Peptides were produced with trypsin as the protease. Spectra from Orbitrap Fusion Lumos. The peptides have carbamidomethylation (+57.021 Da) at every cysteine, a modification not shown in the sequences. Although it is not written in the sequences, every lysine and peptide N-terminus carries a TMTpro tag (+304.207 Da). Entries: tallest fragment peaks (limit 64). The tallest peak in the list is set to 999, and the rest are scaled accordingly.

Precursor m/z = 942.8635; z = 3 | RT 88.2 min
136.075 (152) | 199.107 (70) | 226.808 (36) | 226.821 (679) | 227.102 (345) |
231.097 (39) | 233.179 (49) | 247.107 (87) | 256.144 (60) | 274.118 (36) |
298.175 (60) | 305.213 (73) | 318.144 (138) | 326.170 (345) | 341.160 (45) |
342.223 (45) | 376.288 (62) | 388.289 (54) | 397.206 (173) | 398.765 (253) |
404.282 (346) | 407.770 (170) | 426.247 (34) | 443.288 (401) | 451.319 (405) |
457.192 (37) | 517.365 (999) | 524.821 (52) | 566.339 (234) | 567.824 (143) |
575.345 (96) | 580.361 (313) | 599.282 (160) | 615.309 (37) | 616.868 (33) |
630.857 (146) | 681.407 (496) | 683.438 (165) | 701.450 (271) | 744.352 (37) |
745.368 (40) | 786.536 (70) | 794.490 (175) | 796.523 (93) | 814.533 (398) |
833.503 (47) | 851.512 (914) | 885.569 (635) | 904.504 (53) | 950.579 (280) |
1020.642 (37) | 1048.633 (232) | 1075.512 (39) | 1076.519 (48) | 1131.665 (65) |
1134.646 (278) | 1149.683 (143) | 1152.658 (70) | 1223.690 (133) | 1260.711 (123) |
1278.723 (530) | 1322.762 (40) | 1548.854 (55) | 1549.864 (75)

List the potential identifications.
VIPSIAYTEPEVAW[+15.9949]VGLTEK [highly likely]

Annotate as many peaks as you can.
136.08 is Y immonium; 199.11 is internal EP-CO; 227.10 is internal EP; 231.10 is internal TE; 274.12 is internal AW[+15.9949]; 298.18 is internal IPS; 305.21 is cleaved tag; 326.17 is internal PEV; 376.29 is a1; 397.21 is internal PEVA; 404.28 is b1; 451.32 is y1; 457.19 is internal TEPE; 517.37 is b2; 567.82 is y7-H2O^2; 580.36 is y2; 599.28 is internal PEVAW[+15.9949]; 681.41 is y3; 683.44 is b4-H2O; 701.45 is b4; 786.54 is a5; 794.49 is y4; 796.52 is b5-H2O; 814.53 is b5; 833.50 is y5-H2O; 851.51 is y5; 885.57 is b6; 950.58 is y6; 1020.64 is a7; 1048.63 is b7; 1131.67 is b8-H2O; 1134.65 is y7-H2O; 1149.68 is b8; 1152.66 is y7; 1223.69 is y8; 1260.71 is b9-H2O; 1278.72 is b9; 1322.76 is y9; 1548.85 is y11; 1549.86 is y11 iso1

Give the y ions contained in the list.
y1, y2, y3, y4, y5, y6, y7, y8, y9 and y11.

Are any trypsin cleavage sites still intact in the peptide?
The peptide contains none.

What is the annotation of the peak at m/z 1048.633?
m/z 1048.633 is assigned as b7, that is, the first 7 residues (VIPSIAY), charge 1+.

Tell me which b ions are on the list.
b1, b2, b4, b5, b6, b7, b8 and b9.